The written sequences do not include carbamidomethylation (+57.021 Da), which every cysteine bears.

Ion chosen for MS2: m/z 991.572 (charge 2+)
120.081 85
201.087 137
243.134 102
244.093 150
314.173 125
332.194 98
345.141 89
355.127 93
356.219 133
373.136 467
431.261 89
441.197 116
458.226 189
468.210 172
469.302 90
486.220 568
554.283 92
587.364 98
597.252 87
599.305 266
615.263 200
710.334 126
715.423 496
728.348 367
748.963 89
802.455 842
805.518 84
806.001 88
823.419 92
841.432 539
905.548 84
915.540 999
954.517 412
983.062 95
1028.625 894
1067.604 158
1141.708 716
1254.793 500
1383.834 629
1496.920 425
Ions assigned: internal AE 201.087; internal EI 243.134; b3 244.093; internal AEI 314.173; y3 332.194; a4 345.141; b4-H2O 355.127; internal EII 356.219; b4 373.136; y4 431.261; a5 458.226; b5-H2O 468.210; internal IIEL 469.302; b5 486.220; y5 587.364; b6 599.305; b7-H2O 710.334; y7 715.423; b7 728.348; y14²⁺ 748.963; y8 802.455; b8-H2O 823.419; b8 841.432; y17²⁺ 905.548; y9 915.540; b9 954.517; precursor-NH3²⁺ 983.062; y10 1028.625; b10 1067.604; y11 1141.708; y12 1254.793; y13 1383.834; y14 1496.920
Proposed sequence: GDAEIIELLILSGARVNAK (confidence 0.99)
Chemical formula: C87H152N24O28 | Theoretical neutral mass: 1981.1208 Da | Intensity explained: 93% | Bond coverage: 14 of 18

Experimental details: The sample was taken from Homo sapiens. MS/MS fragmentation: HCD.